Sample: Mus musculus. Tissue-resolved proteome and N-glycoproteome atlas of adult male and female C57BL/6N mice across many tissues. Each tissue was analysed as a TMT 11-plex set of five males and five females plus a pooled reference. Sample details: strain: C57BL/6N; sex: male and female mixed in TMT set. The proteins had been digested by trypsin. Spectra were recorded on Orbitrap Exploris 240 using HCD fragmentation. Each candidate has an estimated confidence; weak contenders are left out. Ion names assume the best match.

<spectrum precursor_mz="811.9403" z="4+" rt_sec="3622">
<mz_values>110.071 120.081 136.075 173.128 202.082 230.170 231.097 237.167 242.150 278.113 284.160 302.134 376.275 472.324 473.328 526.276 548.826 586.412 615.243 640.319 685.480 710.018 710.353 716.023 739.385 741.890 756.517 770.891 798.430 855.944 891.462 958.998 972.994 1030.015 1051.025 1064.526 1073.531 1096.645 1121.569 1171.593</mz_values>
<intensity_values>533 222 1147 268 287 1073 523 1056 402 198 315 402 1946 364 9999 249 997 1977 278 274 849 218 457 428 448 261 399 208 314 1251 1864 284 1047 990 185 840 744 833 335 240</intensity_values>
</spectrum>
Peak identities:
110.071 → immonium H
120.081 → immonium F
136.075 → immonium Y
202.082 → internal-NS
230.170 → tag ion
231.097 → internal-TE
237.167 → y2++
242.150 → b2
278.113 → internal-YN
302.134 → internal-TEA
376.275 → y1
473.328 → y2
526.276 → b4
548.826 → b7++
586.412 → y3
615.243 → internal-PEC[Carbamidomethyl]LD
640.319 → b5
685.480 → y4
716.023 → b16+++
739.385 → b6
741.890 → b10++
756.517 → y5
798.430 → b11++
855.944 → b12++
891.462 → b13++
972.994 → b14++
1030.015 → b15++
1064.526 → b16-H2O++
1073.531 → b16++
1096.645 → b7
1121.569 → b17-NH3++
1171.593 → b18-H2O++
Best match: IQFHNVK[TMT6plex]PEC[Carbamidomethyl]LDAYNSLTEAVLPK[TMT6plex]
How sure: high, 99%
Monoisotopic mass: 3243.7368 Da
Precursor error: -1.4 ppm
Share of listed intensity explained: 93%
Protein: Protein NipSnap homolog 1 (Nipsnap1, O55125)
Location: 74-97
Species: Mus musculus
Neutral mass: 3243.732 Da
Order not fixed by the main ion series: I1-Q2, F3-H4, P8-C10, L17-E19